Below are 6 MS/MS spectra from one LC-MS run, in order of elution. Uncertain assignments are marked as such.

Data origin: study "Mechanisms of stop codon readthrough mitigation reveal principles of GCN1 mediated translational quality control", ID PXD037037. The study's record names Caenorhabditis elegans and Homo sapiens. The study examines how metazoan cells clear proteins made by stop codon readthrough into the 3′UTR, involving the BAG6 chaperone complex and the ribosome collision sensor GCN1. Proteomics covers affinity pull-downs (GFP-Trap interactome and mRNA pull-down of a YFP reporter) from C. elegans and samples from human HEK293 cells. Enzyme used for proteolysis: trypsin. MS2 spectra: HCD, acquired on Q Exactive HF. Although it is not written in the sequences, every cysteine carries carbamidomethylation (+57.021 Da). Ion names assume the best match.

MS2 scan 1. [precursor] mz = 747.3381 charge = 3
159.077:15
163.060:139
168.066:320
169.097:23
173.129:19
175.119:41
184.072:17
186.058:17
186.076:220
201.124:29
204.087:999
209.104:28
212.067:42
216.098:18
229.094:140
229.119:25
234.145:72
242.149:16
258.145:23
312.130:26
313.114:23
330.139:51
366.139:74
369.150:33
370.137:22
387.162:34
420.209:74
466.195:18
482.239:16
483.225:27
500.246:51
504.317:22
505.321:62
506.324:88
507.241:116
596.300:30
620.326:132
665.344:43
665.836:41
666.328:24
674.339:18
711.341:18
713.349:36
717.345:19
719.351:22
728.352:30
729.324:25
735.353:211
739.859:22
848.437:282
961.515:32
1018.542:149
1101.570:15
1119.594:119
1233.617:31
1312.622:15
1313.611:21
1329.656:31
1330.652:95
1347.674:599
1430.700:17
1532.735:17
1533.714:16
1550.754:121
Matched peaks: {"y2 +SK": 234.145, "y4 +GE": 420.209, "y5 +S": 507.241, "y6 +L": 620.326, "y7 +D": 735.353, "y8 +I": 848.437, "y9 +I": 961.515, "y10 +G": 1018.542, "y11 +T": 1119.594, "b2 +NN": 229.094, "b3 +T": 330.139, "b4 +G": 387.162, "b5 +I": 500.246, "b7 +ID": 728.352, "y7-H2O": 717.345, "y11-H2O": 1101.570, "b2-NH3": 212.067, "b3-H2O": 312.130, "b3-NH3": 313.114, "b4-H2O": 369.150, "b4-NH3": 370.137, "b5-H2O": 482.239, "b5-NH3": 483.225, "b6-NH3": 596.300, "HexNAc-2H2O": 168.066, "HexNAc-H2O": 186.076, "HexNAc": 204.087, "HexHexNAc": 366.139, "Y0++": 674.339, "Y0": 1347.674, "Y1": 1550.754, "internal TG": 159.077, "internal LS-CO": 173.129, "internal LS": 201.124, "internal NT": 216.098, "internal ID": 229.119, "internal LSG": 258.145}
Putative peptide: N(HexNAc2Hex3)NTGIIDLSGESK
Conf.: 90%
Alternative assignments: -
Chemical formula: C89H150N18O48; Calculated monoisotopic mass: 2238.9850 Da; Organism: Caenorhabditis elegans

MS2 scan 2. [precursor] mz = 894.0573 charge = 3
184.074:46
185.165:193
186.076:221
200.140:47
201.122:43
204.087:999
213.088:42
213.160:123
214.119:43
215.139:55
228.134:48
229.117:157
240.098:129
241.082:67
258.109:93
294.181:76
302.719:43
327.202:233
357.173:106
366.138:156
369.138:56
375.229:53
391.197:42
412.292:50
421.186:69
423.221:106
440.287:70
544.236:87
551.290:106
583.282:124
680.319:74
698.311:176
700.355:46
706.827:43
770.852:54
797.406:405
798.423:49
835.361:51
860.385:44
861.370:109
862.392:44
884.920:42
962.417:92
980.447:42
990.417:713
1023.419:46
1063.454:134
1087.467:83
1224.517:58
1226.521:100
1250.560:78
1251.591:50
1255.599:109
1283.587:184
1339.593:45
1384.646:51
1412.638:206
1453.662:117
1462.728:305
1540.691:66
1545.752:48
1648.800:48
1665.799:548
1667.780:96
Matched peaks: {"y5": 583.282, "y7 +YN": 860.385, "y10 +NLY": 1250.560, "b2 +IV": 213.160, "b3 +N": 327.202, "b4 +L": 440.287, "a2": 185.165, "a4": 412.292, "HexNAc-H2O": 186.076, "HexNAc": 204.087, "HexHexNAc": 366.138, "Y0": 1462.728, "Y1": 1665.799, "internal NLY": 391.197}
Putative peptide: IVNLYYN(HexNAc2Hex5)YTGDK at M+1
Conf.: 90%
Alternative assignments: -
Chemical formula: C114H175N17O56; Calculated monoisotopic mass: 2678.1369 Da; Organism: Caenorhabditis elegans

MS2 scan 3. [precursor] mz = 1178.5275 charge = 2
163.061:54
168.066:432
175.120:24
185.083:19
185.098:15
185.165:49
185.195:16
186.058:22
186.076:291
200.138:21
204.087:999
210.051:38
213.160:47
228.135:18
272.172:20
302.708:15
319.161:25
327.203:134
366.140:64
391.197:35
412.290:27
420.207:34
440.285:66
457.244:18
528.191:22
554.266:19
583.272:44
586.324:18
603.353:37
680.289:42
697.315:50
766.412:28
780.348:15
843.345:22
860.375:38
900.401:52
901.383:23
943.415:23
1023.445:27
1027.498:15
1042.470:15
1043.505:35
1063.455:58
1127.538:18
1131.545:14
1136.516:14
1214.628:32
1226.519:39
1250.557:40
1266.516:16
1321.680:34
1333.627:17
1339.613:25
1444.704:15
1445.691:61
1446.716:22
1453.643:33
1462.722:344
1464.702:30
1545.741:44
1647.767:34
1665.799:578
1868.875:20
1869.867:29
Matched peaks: {"y3 +GDK": 319.161, "y4 +T": 420.207, "y5 +Y": 583.272, "y6 +N": 697.315, "y7 +Y": 860.375, "y8 +Y": 1023.445, "y9 +L": 1136.516, "y10 +N": 1250.557, "b2 +IV": 213.160, "b3 +N": 327.203, "b4 +L": 440.285, "b5 +Y": 603.353, "b6 +Y": 766.412, "b8 +NY": 1043.505, "y6-NH3": 680.289, "y7-NH3": 843.345, "b5-NH3": 586.324, "b9-NH3": 1127.538, "a2": 185.165, "a4": 412.290, "HexNAc-2H2O": 168.066, "HexNAc-H2O": 186.076, "HexNAc": 204.087, "HexHexNAc": 366.140, "Hex2HexNAc": 528.191, "Y0": 1462.722, "Y1": 1665.799, "Y2": 1868.875, "internal NL-CO": 200.138, "internal NL": 228.135, "internal NLY": 391.197, "Y2 isotope": 1869.867}
Putative peptide: IVNLYYN(HexNAc2Hex3)YTGDK at M+1
Conf.: 90%
Alternative assignments: -
Chemical formula: C102H155N17O46; Calculated monoisotopic mass: 2354.0312 Da; Organism: Caenorhabditis elegans

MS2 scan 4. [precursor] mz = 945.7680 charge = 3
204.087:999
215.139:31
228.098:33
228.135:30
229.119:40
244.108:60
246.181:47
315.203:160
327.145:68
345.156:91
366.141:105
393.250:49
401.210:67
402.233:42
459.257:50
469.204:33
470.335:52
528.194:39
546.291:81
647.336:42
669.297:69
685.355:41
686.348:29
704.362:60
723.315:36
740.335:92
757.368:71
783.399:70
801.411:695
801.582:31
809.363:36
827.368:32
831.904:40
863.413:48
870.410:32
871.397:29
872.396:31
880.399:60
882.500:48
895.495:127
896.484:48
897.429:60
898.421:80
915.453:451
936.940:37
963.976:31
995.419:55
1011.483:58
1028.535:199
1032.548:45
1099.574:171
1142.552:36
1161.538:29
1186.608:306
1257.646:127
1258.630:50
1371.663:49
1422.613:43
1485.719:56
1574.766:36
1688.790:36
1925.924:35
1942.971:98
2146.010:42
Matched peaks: no ion series assigned
Putative peptide: no peptide assigned

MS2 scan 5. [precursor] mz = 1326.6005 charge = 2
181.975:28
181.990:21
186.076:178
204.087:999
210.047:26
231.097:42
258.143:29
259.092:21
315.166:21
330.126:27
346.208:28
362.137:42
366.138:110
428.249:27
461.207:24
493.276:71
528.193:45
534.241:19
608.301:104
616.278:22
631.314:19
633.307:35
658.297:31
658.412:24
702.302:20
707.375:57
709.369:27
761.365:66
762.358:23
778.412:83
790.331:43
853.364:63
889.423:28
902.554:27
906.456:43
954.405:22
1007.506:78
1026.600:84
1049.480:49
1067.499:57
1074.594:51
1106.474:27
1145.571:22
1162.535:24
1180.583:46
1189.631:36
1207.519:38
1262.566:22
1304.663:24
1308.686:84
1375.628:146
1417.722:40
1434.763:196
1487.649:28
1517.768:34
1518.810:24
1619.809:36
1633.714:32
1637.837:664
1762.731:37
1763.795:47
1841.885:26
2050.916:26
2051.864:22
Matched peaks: {"y3 +AQK": 346.208, "y4 +F": 493.276, "y5 +D": 608.301, "y6 +V": 707.375, "y7 +A": 778.412, "y8 +Q": 906.456, "y9 +T": 1007.506, "b3 +ISN": 315.166, "b4 +I": 428.249, "y2-NH3": 258.143, "y12-NH3": 1304.663, "HexNAc-H2O": 186.076, "HexNAc": 204.087, "HexHexNAc": 366.138, "Hex2HexNAc": 528.193, "Y0": 1434.763, "Y1": 1637.837}
Putative peptide: ISN(HexNAc2Hex5)ITQAVDFAQK at M+1
Conf.: 90%
Alternative assignments: -
Chemical formula: C109H179N19O56; Calculated monoisotopic mass: 2650.1743 Da; Organism: Caenorhabditis elegans

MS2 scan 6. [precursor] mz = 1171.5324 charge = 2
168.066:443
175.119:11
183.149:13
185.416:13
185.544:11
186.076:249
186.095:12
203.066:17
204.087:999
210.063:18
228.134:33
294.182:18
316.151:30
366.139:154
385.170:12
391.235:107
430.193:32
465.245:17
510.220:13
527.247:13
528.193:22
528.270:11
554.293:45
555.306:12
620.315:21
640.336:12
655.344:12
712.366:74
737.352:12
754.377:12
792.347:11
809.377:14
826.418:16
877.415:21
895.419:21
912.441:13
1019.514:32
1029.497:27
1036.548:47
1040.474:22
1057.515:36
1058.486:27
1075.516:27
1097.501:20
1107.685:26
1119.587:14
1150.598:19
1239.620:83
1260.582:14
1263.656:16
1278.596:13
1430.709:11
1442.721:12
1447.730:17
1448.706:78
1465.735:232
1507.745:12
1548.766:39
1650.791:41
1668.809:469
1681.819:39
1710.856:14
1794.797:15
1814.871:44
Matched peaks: {"y2 +FK": 294.182, "y3 +P": 391.235, "y4 +Y": 554.293, "y5 +T": 655.344, "y6 +G": 712.366, "y7 +N": 826.418, "y9 +PL": 1036.548, "y10 +N": 1150.598, "y11 +L": 1263.656, "b2 +SD": 203.066, "b3 +L": 316.151, "b4 +N": 430.193, "b5 +P": 527.247, "b6 +L": 640.336, "b7 +N": 754.377, "b9 +GT": 912.441, "b10 +Y": 1075.516, "y7-NH3": 809.377, "y9-NH3": 1019.514, "b5-NH3": 510.220, "b7-NH3": 737.352, "b9-NH3": 895.419, "b10-H2O": 1057.515, "b10-NH3": 1058.486, "HexNAc-2H2O": 168.066, "HexNAc-H2O": 186.076, "HexNAc": 204.087, "HexHexNAc": 366.139, "Hex2HexNAc": 528.193, "Y0": 1465.735, "Y1": 1668.809, "Y1+Fuc": 1814.871, "internal LN": 228.134}
Putative peptide: SDLNPLN(HexNAc2Hex2Fuc1)GTYPFK
Conf.: 90%
Alternative assignments: -
Chemical formula: C101H156N18O45; Calculated monoisotopic mass: 2341.0472 Da; Organism: Caenorhabditis elegans